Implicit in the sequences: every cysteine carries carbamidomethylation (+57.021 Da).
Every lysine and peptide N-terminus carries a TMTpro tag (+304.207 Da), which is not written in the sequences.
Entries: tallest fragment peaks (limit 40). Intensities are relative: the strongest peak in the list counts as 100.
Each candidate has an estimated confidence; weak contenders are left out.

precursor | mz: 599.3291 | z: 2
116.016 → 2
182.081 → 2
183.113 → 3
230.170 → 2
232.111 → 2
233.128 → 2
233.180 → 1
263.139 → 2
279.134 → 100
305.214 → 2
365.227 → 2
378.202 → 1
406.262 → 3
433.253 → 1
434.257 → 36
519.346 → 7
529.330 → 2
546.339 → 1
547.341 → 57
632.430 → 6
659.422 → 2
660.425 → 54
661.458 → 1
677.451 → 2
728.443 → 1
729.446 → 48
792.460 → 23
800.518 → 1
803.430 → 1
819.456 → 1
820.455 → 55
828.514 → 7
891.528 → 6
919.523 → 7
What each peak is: 279.134 = y2, 547.341 = b2, 820.455 = b4, 660.425 = b3, 434.257 = b1, 792.460 = a4, 519.346 = a2, 919.523 = b5, 891.528 = a5, 632.430 = a3, 406.262 = a1, 182.081 = y1, 529.330 = b2-H2O, 305.214 = whole tag, 378.202 = y3
ID: ELICVPY (confidence 0.50); EIICVPY (confidence 0.50)
Observed mass: 1196.644 Da

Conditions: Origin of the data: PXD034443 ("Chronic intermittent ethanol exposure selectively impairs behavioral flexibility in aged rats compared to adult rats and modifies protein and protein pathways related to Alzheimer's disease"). The sample under study is from Rattus norvegicus. Cleavage enzyme: trypsin. The instrument used was Q Exactive HF.